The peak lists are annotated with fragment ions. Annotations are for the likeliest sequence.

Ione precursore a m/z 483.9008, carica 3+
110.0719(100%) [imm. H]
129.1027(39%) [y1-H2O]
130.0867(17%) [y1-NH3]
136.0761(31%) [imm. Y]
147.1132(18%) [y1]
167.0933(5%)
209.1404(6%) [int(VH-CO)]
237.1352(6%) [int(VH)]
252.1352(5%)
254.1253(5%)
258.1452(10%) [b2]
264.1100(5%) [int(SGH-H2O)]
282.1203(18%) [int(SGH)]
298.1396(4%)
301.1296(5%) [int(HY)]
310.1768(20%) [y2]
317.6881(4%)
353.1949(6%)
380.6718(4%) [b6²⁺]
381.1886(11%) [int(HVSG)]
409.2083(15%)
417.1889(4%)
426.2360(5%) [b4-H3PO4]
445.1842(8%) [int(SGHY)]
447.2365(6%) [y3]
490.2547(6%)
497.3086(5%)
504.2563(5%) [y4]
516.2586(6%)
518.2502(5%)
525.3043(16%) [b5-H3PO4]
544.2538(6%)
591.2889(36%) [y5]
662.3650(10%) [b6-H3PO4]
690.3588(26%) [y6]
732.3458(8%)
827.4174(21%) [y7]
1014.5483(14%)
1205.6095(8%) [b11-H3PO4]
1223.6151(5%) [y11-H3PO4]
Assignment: KES[+79.9663]VVHVSGHYK
Certainty: firm, 99%
Monoisotopic mass: 1448.6813 Da
Precursor error: -0.5 ppm
Explained intensity: 81%
Cleavages seen: 8 of 11
Taxon: Exaiptasia diaphana
Residues the ladder does not order: K1-E2, S3-V5

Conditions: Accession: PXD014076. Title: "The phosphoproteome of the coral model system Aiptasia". The sample under study is from Exaiptasia diaphana. Proteolysis: trypsin. The peak lists were processed by MaxQuant, which moves fragments of known charge to their 1+ m/z.